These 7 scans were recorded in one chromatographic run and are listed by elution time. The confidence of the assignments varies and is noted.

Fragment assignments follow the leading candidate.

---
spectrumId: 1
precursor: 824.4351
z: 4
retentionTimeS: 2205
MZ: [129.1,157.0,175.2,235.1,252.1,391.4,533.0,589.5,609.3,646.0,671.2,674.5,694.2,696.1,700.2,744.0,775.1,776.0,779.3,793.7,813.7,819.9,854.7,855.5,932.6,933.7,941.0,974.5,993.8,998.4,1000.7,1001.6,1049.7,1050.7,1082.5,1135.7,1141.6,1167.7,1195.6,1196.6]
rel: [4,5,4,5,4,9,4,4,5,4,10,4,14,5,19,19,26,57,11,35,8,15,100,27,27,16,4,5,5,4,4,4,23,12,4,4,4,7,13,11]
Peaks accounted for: 157.0 -> y(1)-18, 175.2 -> y(1), 694.2 -> y(22)-18^3, 700.2 -> y(22)^3, 744.0 -> b(15)^2, 779.3 -> b(25)^3, 793.7 -> b(16)^2, 854.7 -> y(18)^2, 932.6 -> y(20)^2, 993.8 -> y(31)^3, 1049.7 -> y(22)^2, 1082.5 -> b(11), 1167.7 -> a(12), 1195.6 -> b(12), 1196.6 -> b(12) M+1
Plausible peptides:
1. ASRPLSASQPSLPHGVPAPSPAASARPASSSTPR isolated at M+2, probability 0.90
Modified residues: none
Bond coverage: 8 of 33
Precursor neutral mass: 3293.711 Da (M+2 peak)

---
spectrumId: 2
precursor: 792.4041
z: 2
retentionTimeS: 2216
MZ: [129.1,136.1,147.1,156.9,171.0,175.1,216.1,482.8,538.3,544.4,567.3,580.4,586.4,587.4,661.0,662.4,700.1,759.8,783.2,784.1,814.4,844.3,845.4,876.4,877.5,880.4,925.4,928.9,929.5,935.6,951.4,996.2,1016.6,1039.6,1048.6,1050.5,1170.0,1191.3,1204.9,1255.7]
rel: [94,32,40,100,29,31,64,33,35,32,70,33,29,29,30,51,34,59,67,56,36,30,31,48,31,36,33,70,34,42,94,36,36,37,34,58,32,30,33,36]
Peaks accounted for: 129.1 -> y(1)-18, 136.1 -> Y immonium, 147.1 -> y(1), 216.1 -> b(2), 544.4 -> b(5), 567.3 -> y(5), 783.2 -> p-18^2, 1016.6 -> b(9), 1039.6 -> y(9)
Plausible peptides:
1. KSQSIDEIDVGTYK isolated at M+1, probability 0.70
Precursor neutral mass: 1582.794 Da (M+1 peak)

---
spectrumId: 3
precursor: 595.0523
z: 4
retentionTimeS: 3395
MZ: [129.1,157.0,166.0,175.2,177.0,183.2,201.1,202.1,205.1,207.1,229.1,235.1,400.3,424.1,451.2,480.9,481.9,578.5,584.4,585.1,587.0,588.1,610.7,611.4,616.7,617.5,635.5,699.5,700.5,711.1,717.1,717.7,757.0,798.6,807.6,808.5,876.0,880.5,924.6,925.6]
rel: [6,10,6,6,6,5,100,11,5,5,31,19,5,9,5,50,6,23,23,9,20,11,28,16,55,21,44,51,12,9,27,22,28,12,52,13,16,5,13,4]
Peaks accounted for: 157.0 -> y(1)-18, 175.2 -> y(1), 201.1 -> a(2), 229.1 -> b(2), 400.3 -> y(3), 424.1 -> y(11)^3, 480.9 -> y(8)^2, 584.4 -> y(16)^3, 587.0 -> y(10)^2, 616.7 -> y(17)^3, 635.5 -> y(11)^2, 699.5 -> y(13)^2, 717.1 -> y(20)^3, 757.0 -> y(14)^2, 798.6 -> y(15)-18^2 or y(6)-18, 807.6 -> y(15)^2, 876.0 -> y(16)^2, 924.6 -> y(17)^2
Plausible peptides:
1. DLLSTPHTN[Deamidated]GAPPDSGFLRPQR, probability 0.95
Modified residues: deamidation on N9
Bond coverage: 11 of 21
Precursor neutral mass: 2376.180 Da

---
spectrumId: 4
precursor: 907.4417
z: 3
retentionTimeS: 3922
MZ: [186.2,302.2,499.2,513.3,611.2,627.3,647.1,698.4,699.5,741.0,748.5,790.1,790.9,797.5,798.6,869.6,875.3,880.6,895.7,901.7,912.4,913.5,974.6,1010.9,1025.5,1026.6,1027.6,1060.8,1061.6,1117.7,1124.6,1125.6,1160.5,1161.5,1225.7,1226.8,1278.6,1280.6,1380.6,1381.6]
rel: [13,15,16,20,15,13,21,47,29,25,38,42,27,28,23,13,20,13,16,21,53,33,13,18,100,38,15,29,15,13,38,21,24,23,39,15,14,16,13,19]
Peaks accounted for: 499.2 -> y(5), 513.3 -> y(10)^2, 627.3 -> y(6), 698.4 -> y(7), 748.5 -> b(14)^2, 790.1 -> b(15)-18^2, 797.5 -> y(8), 901.7 -> p-18^3, 912.4 -> y(9), 913.5 -> y(9) M+1, 1025.5 -> y(10), 1026.6 -> y(10) M+1, 1124.6 -> y(11), 1125.6 -> y(11) M+1, 1225.7 -> y(12), 1226.8 -> y(12) M+1, 1278.6 -> b(25)-18^2
Plausible peptides:
1. WRS[Phospho]LGSLSQGSANATVLDVAQTGGHK, probability 0.30
2. WRSLGS[Phospho]LSQGSANATVLDVAQTGGHK, probability 0.25
3. WRSLGSLS[Phospho]QGSANATVLDVAQTGGHK, probability 0.15
4. WRSLGSLSQGS[Phospho]ANATVLDVAQTGGHK, probability 0.15
Precursor neutral mass: 2719.303 Da

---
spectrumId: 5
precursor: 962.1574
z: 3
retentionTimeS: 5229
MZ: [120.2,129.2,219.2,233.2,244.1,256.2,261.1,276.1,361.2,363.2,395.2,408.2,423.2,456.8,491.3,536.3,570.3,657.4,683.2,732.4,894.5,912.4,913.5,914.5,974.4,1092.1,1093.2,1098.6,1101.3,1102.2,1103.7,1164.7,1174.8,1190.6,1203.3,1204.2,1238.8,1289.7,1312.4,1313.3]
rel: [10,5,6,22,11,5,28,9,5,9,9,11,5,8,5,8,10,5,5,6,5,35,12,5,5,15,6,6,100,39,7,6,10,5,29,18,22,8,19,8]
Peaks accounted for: 120.2 -> F immonium, 129.2 -> y(1)-18, 233.2 -> a(2), 244.1 -> y(2), 261.1 -> b(2), 408.2 -> b(3), 456.8 -> y(10)^2, 536.3 -> b(5), 570.3 -> y(6), 657.4 -> y(7), 894.5 -> y(10)-18, 912.4 -> y(10), 913.5 -> y(10) M+1, 1092.1 -> y(22)-18^2, 1098.6 -> y(12), 1101.3 -> y(22)^2, 1174.8 -> y(23)^2, 1203.3 -> y(24)^2, 1238.8 -> y(25)^2, 1312.4 -> y(26)^2
Plausible peptides:
1. FLFAGFPGTFSLQDKESVPSASPAGTPK isolated at M+1, probability 0.90
Modified residues: none
Bond coverage: 10 of 27
Precursor neutral mass: 2883.450 Da (M+1 peak)

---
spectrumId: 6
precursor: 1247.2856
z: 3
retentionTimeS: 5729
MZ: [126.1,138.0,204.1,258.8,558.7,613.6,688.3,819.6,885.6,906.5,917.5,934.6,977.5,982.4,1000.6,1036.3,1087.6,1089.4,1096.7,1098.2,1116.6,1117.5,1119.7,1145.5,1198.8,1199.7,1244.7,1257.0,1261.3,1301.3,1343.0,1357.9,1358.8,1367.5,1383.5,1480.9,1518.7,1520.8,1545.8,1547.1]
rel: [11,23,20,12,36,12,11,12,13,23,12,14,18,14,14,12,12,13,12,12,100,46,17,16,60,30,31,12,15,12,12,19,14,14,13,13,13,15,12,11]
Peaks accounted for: 558.7 -> y(10)^2, 688.3 -> y(6), 819.6 -> y(7), 906.5 -> y(8), 1089.4 -> b(10) or y(20)-17^2, 1116.6 -> y(10), 1117.5 -> y(10) M+1, 1244.7 -> y(11), 1357.9 -> y(12), 1358.8 -> y(12) M+1, 1520.8 -> y(13)
Plausible peptides:
1. ISIESACEKQVQEVGLDGTETYLQPLSMSQNLAR isolated at M+2, probability 0.60
Precursor neutral mass: 3738.835 Da (M+2 peak)

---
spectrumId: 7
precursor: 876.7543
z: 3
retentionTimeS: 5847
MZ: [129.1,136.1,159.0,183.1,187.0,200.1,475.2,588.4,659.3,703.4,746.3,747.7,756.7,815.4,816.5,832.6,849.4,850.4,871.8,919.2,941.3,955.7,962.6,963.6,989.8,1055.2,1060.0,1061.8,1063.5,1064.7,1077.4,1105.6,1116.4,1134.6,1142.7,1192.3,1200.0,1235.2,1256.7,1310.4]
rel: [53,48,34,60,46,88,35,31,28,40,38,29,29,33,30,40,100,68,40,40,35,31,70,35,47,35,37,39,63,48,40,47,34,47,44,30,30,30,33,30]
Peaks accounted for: 129.1 -> y(1)-18, 159.0 -> b(2), 200.1 -> y(2)-18, 475.2 -> y(5) or b(5), 588.4 -> y(6), 659.3 -> y(7), 703.4 -> b(7), 746.3 -> y(8), 849.4 -> y(9), 850.4 -> y(9) M+1, 941.3 -> b(19)^2, 962.6 -> y(10), 963.6 -> y(10) M+1, 1063.5 -> y(11), 1064.7 -> y(11) M+1, 1134.6 -> y(12)
Plausible peptides:
1. ASANMDLMRADMGGAATICSAIVSAAK isolated at M+2, probability 0.90
Modified residues: none
Bond coverage: 9 of 26
Precursor neutral mass: 2627.241 Da (M+2 peak)

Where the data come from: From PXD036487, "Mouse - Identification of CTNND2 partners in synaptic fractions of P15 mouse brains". Material from Mus musculus was analysed. Sample details: strain: Swiss; material: brain synaptic membrane fraction; time: postnatal day 15. The digestion used trypsin. These are HCD spectra acquired on Orbitrap Fusion. Fragment masses are of low resolution, good to about 0.5 m/z.